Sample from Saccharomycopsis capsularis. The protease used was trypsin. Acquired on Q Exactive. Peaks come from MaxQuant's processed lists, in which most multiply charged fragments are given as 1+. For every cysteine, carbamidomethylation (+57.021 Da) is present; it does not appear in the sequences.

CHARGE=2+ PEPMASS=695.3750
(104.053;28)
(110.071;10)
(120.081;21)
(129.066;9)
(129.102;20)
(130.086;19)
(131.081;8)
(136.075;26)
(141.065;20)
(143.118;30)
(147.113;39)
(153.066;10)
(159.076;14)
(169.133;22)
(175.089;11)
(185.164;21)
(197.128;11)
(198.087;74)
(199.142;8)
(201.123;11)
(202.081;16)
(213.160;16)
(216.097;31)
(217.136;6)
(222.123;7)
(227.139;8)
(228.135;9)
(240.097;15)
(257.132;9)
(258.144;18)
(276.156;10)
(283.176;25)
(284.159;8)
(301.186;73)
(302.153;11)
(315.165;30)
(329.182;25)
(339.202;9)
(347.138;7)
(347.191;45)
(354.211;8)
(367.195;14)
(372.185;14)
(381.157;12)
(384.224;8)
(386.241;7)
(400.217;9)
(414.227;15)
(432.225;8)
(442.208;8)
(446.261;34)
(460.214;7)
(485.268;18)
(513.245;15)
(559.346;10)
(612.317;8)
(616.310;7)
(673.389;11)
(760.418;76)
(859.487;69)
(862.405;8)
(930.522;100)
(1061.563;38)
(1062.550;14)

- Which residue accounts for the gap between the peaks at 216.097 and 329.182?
  The residue mass of leucine or isoleucine (L/I) is 113.084, which matches the gap of 113.085.

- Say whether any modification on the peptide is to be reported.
  No modification to report.

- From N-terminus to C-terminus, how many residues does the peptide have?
  The peptide is 14 residues long.

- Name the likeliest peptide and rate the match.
  GTGLMAVSNIVAEK
ID confidence: secure

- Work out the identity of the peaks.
  y9: 930.52
y7: 760.42
b3-H2O: 198.09
a4: 301.19
y8: 859.49
y3: 347.19
y1: 147.11
y10: 1061.56
y4: 446.26
b3: 216.10
internal SNI: 315.17
imm(M): 104.05
b4: 329.18
internal IV-CO: 185.16
b2-H2O: 141.07
y1-H2O: 129.10
y1-NH3: 130.09
y2-H2O: 258.14
internal SN: 202.08
internal IV: 213.16
b6-H2O: 513.25
b2: 159.08
internal AVSN: 372.19
y6: 673.39
internal GLM: 302.15
y5: 559.35
y2: 276.16
internal NI: 228.14
a2: 131.08
b5-H2O: 442.21
b7-H2O: 612.32

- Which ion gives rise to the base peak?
  m/z 930.522 corresponds to y9, i.e. the last 9 residues (AVSNIVAEK), charge 1+.

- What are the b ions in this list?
  b2, b3 and b4.

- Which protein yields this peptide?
  Fatty acid synthase subunit alpha (DASC09_027220, A0AAV5QKT0, Saccharomycopsis crataegensis), residues 1009 to 1022.

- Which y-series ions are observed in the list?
  y1, y2, y3, y4, y5, y6, y7, y8, y9 and y10.